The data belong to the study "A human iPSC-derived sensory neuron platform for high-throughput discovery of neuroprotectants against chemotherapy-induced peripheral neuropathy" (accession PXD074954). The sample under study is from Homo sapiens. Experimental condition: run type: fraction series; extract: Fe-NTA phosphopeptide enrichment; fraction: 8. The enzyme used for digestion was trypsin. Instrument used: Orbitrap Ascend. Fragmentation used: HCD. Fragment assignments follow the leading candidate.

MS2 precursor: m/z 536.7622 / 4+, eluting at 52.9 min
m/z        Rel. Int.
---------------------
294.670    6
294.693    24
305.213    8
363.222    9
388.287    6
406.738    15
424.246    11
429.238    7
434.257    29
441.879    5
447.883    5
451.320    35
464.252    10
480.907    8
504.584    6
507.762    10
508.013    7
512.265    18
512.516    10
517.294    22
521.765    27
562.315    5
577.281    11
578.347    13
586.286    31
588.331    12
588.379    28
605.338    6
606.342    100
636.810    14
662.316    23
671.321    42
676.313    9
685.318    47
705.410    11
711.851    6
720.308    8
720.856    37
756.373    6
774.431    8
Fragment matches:
451.320  y1
588.379  y2
294.693  y2^2+
363.222  y3^2+
406.738  y4^2+
464.252  y5^2+
521.765  y6^2+
586.286  y7^2+
636.810  y8^2+
720.308  y9^2+
434.257  b1
606.342  b3
705.410  b4
577.281  y7-H2O^2+
671.321  y9-H3PO4^2+
720.856  y10-H3PO4^2+
756.373  y11-H3PO4^2+
517.294  b2-H2O
588.331  b3-H2O
774.431  b5-H3PO4
578.347  a3
512.265  parent-H3PO4^4+
305.213  whole tag
512.516  parent-H3PO4^4+ M+1
Peptide: (+304.21)-ETAVS(+79.97)TEDDSHHK(+304.21) (confidence 80%) / (+304.21)-ETAVST(+79.97)EDDSHHK(+304.21) (confidence 5%)
From protein: SPARC-like protein 1 (SPARCL1, Q14515); Location: 55-67; Protein's organism: Homo sapiens; Precursor neutral mass: 2143.020 Da